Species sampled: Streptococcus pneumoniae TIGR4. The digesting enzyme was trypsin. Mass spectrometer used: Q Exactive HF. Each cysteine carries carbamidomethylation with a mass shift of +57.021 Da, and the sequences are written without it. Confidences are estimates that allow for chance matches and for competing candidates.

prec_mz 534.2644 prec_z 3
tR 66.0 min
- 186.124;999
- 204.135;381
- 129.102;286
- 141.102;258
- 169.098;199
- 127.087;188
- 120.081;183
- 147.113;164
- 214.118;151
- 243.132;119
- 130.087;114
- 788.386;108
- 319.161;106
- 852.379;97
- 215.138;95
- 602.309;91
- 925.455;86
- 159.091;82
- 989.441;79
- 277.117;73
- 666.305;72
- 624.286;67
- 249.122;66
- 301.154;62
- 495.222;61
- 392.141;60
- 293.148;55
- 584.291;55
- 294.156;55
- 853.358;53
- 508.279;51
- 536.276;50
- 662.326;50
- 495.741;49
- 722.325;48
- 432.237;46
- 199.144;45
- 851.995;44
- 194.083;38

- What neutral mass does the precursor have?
  It comes to 1599.771 Da, via (m/z − 1.00728) × 3.

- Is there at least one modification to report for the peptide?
  Yes, as follows: oxidation on M10.

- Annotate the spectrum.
  129.10 [y1-18], 130.09 [y1-17], 147.11 [y1], 159.09 [immonium W], 186.12 [a2], 204.14 [y2], 214.12 [b2], 215.14 [LE-28 internal], 243.13 [LE internal], 294.16 [GVH internal], 301.15 [y3-18], 319.16 [y3], 432.24 [y4], 495.22 [y8^2], 602.31 [y6-64], 666.31 [y6], 788.39 [y7-64], 852.38 [y7], 989.44 [y8]

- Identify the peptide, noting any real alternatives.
  NVLEGVHWSM[Oxidation]LDGK, 0.99

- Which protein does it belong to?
  PTS system sucrose-specific EIIBCA component (SP_1884, A0A0H2URK8), residues 131 to 144.

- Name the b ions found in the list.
  b2.

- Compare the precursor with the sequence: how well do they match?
  The error is -0.1 ppm, given a calculated m/z of 534.2645.

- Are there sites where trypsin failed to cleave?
  Zero.